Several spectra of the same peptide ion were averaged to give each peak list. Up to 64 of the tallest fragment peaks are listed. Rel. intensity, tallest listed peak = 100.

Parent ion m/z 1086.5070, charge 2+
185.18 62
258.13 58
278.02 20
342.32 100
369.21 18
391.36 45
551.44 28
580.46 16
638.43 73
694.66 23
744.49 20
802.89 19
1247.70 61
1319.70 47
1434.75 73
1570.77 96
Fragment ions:
y4	551.44
y5 +S	638.43
y10	1247.70
y13 +HDA	1570.77
b3 +IVE	342.32
b12++	694.66
a2	185.18
Rank 1: IVEFLHDAC(cam)SQSFSFEQK
Reliability: 90%
PTMs: carbamidomethylation on C9 | Chemical formula: C97H142N24O31S | Calculated mass: 2170.9994 Da | Intensity explained: 58% | Bonds covered: 6 of 17 | Order not fixed by the main ion series: I1-E3, F4-L5, H6-A8, C9-S12, F15-K18

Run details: The analysed material came from Zea mays. The peptide ions were fragmented by HCD. Low-resolution MS/MS; allow 0.5 m/z on fragment masses.